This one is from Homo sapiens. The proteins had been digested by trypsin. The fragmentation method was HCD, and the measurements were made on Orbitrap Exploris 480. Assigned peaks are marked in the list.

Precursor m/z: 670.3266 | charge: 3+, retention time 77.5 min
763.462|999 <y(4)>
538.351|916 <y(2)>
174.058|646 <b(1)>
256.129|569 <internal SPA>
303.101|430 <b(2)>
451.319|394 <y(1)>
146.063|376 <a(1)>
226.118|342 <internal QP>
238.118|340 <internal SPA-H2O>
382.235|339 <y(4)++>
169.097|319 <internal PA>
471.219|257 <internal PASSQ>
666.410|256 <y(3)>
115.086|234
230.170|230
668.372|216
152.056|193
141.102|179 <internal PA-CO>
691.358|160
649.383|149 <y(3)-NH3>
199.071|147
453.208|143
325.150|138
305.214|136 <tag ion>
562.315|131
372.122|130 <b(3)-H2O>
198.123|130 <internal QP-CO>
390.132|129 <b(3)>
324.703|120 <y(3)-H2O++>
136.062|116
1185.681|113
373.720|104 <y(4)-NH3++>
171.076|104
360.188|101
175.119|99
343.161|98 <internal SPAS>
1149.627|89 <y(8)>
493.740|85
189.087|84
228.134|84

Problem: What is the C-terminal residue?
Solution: Lysine, i.e. K.

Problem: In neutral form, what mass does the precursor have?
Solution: Evaluating 3 × (m/z − 1.00728) gives 2007.958 Da.

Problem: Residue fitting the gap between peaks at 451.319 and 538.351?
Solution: The distance between the peaks is 87.032, which fits the residue mass of serine (S), 87.032.

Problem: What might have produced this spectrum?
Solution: [Acetyl]-MESPASSQPASMPQSK[TMTpro]
Match probability: 0.99

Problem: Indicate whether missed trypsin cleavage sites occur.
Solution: None.